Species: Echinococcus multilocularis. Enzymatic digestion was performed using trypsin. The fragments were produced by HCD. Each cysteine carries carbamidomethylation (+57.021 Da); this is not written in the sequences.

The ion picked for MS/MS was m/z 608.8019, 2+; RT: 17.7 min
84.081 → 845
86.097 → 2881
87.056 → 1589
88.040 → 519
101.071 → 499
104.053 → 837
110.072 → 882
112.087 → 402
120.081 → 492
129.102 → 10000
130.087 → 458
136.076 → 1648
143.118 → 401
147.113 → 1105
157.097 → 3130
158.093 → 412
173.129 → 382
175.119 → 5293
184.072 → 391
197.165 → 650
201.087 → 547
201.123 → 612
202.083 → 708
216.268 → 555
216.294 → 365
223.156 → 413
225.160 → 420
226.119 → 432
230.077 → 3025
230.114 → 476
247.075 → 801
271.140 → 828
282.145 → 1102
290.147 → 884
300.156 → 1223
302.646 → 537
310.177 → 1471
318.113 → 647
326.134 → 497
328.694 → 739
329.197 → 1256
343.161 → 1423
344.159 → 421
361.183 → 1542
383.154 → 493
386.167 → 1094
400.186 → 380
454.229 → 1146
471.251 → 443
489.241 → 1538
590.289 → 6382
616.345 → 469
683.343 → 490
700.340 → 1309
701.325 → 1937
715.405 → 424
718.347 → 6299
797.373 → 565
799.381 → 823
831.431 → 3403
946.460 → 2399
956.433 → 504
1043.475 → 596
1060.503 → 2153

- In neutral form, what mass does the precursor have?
  Computed: 1215.589 Da. Method: (m/z − 1.00728) × 2.

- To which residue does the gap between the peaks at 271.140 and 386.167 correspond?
  Observed 115.027, residue mass 115.027, matched to aspartate (D).

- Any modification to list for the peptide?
  Modifications to report: none.

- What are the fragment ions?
  Imm-L/I: 86.10
Imm-N: 87.06
Imm-D: 88.04
Imm-Q: 101.07
Imm-R-NH3: 112.09
a2: 129.10
b2: 157.10
y1-NH3: 158.09
y1: 175.12
ND-CO internal: 202.08
ND internal: 230.08
QT internal: 230.11
b3: 271.14
y2: 290.15
NDL internal: 343.16
y3-NH3: 344.16
y3: 361.18
b4: 386.17
y4: 489.24
y5: 590.29
y6-H2O: 700.34
y6-NH3: 701.33
y6: 718.35
y7: 831.43
y8: 946.46
y9-NH3: 1043.48
y9: 1060.50

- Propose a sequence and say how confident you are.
  GVNDLQTQADR
Confidence: very high, 99%
Close rivals: n/a